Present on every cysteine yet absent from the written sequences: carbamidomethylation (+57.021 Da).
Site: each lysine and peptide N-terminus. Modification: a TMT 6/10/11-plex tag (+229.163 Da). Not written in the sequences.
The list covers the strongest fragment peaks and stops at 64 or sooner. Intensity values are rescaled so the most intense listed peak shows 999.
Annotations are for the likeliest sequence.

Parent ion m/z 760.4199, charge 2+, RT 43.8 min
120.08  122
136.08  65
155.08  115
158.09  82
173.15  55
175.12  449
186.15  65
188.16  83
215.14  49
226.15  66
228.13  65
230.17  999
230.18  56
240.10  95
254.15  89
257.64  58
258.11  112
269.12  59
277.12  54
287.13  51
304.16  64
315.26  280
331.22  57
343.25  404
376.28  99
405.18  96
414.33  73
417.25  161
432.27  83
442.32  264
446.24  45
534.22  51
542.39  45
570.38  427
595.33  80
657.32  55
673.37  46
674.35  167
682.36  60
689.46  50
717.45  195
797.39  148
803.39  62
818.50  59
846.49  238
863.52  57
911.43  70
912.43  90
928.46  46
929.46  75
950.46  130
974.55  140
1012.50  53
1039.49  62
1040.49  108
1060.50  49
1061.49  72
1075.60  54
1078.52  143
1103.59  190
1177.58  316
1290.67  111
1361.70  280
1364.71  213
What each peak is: 175.12 (y1), 304.16 (y2), 417.25 (y3), 674.35 (y5), 803.39 (y6), 950.46 (y7), 1078.52 (y8), 1177.58 (y9), 343.25 (b1), 442.32 (b2), 570.38 (b3), 717.45 (b4), 846.49 (b5), 974.55 (b6), 1103.59 (b7), 158.09 (y1-NH3), 287.13 (y2-NH3), 657.32 (y5-NH3), 1060.50 (y8-H2O), 1061.49 (y8-NH3), 315.26 (a1), 414.33 (a2), 542.39 (a3), 689.46 (a4), 818.50 (a5), 1075.60 (a7), 228.13 (internal VQ), 240.10 (internal EQ-H2O), 258.11 (internal EQ), 277.12 (internal FE), 405.18 (internal QFE), 534.22 (internal FEQE), 120.08 (imm. F), 230.17 (whole tag)
Shortlist:
1. LVQFEQEIER - 0.99
Modified residues: only the fixed ones
Cleavages seen: 9 of 9
Precursor neutral mass: 1518.825 Da

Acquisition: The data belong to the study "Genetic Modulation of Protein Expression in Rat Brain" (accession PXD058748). The sample under study is from Rattus norvegicus. Sample details: material: whole brain. Peptides were generated by digestion with trypsin. The instrument in this experiment was Orbitrap Fusion; ions were fragmented by HCD.